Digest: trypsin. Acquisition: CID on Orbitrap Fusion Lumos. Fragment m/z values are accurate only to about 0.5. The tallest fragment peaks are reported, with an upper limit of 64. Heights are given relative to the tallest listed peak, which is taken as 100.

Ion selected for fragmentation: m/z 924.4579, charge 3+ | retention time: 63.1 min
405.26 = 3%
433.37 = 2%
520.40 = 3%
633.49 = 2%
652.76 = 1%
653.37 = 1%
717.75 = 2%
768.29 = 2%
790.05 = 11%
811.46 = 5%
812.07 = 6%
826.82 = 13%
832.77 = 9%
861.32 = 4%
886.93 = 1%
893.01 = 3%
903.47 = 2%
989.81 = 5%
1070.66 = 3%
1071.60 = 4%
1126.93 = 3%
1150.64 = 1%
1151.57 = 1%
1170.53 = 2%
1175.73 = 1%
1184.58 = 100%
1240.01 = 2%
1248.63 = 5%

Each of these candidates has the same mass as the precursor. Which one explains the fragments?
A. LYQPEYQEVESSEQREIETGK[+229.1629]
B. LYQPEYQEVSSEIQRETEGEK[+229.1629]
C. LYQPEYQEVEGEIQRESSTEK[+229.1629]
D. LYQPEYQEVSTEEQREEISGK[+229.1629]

LYQPEYQEVSTEEQREEISGK[+229.1629], listed as D. Matched b and y ions per candidate: 8 for A, 7 for B, 7 for C and 15 for D.

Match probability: 0.99
Fragment assignments: 405.26 is b_3, 433.37 is y_2, 520.40 is y_3, 633.49 is y_4, 768.29 is y_11++, 790.05 is b_13-H2O++ or y_18+++, 811.46 is y_12++, 826.82 is y_19-H2O+++ or y_19-NH3+++, 832.77 is y_19+++, 861.32 is y_13++, 989.81 is y_15++, 1150.64 is b_9, 1175.73 is y_8